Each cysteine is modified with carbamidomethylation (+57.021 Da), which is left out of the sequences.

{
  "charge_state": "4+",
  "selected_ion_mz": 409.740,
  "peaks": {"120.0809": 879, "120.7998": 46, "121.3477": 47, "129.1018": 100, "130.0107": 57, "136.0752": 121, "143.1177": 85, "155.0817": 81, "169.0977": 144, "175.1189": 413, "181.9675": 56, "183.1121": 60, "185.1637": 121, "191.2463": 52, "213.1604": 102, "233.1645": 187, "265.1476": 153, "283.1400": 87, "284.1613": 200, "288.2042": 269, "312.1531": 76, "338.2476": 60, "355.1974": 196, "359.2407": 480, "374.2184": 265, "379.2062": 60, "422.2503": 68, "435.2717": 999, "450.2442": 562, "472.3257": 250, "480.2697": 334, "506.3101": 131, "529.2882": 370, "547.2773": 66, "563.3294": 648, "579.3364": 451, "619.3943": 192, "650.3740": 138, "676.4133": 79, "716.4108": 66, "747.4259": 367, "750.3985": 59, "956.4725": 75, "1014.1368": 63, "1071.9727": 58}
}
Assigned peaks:
ion	m/z
y1 +R	175.1189
y4 +APH	480.2697
y5 +V	579.3364
y6 +A	650.3740
y7 +P	747.4259
y7^2+	374.2184
b4	379.2062
b5 +A	450.2442
b6 +I	563.3294
b7 +L	676.4133
a5	422.2503
int. NPA	283.1400
Best match: HGLAAILVNPAVAPHR
Certainty: very high
Close rivals: n/a
Chemical formula: C74H122N24O18 | Theoretical neutral mass: 1634.9369 Da | Bonds covered: 9 of 15 | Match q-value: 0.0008 | Order not shown by the fragments: H1-A4, V8-N9, A13-H15

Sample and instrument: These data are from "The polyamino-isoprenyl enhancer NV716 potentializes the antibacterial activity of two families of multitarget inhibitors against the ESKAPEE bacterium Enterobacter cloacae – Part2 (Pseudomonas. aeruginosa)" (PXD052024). The sample comes from Pseudomonas aeruginosa BWHPSA046. Conditions of this sample: strain: PAO1; material: total cell lysate; extract: streptavidin enrichment of desthiobiotin-clicked proteins. Protease for the digest: trypsin. Instrument | Q Exactive Plus. Charge deconvolution was applied to those fragments whose charge was readable.